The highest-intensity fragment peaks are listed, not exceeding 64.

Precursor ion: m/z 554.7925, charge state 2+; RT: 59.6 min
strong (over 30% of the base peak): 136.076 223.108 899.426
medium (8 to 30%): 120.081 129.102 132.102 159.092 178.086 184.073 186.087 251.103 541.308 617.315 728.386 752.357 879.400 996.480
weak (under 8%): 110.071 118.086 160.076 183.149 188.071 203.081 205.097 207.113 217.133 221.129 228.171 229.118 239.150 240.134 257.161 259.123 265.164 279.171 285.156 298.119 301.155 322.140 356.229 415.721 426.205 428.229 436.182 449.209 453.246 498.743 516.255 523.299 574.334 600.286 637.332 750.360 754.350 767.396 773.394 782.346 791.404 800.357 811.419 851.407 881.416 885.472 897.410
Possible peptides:
#1 SYANVKQWL (confident)
Modified residues: none
Mass error: -0.8 ppm
Matched intensity: 36%
Cleavages seen: 6 of 8
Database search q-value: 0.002
Order not shown by the fragments: S1-Y2, K6-Q7
Explained peaks: 132.102 = y1, 574.334 = y4, 251.103 = b2, 322.140 = b3, 436.182 = b4, 791.404 = b7, 428.229 = y3-18, 773.394 = b7-18, 223.108 = a2, 285.156 = internal-ANV, 356.229 = internal-VKQ, 136.076 = imm Y, 159.092 = imm W

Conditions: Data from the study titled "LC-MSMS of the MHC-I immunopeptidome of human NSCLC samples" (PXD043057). The sample comes from Homo sapiens. Frozen tumor tissue homogenized in CHAPS lysis buffer; MHC I complexes immunoprecipitated with W6/32 antibody beads, acid-eluted, peptides desalted on C18 stage tips; label-free nanoLC-MS/MS (C18, positive mode) on Q Exactive HF or Orbitrap Exploris 480. The peptides were analyzed without enzymatic digestion.